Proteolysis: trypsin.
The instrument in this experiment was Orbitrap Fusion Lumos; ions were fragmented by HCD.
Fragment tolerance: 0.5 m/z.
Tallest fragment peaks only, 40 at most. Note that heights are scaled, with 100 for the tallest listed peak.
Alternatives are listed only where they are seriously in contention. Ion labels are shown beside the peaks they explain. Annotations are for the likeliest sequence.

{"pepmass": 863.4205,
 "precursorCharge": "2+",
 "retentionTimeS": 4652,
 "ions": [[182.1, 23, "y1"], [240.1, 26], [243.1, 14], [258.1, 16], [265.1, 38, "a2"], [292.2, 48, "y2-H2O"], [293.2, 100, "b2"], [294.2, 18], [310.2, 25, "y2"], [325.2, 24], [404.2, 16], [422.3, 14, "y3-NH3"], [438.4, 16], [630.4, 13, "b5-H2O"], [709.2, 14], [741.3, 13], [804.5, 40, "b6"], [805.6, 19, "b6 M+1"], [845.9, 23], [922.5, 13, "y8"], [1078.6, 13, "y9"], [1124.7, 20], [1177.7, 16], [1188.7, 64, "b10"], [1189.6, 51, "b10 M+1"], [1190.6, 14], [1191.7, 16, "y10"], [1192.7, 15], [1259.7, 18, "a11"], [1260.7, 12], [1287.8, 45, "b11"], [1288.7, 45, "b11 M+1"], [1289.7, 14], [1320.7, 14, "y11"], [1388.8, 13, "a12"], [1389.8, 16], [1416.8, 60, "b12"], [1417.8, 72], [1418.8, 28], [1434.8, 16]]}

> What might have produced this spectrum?
YELELRPTGEVEQY
Confidence in the match: confident
Not ruled out: none close

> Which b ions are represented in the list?
b2, b6, b10, b11 and b12.

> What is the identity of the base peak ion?
What appears at m/z 293.2 is b2, namely the first 2 residues (YE), charge 1+.

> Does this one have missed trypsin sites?
The peptide contains none.

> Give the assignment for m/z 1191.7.
m/z 1191.7 represents y10, namely the last 10 residues (LRPTGEVEQY), charge 1+.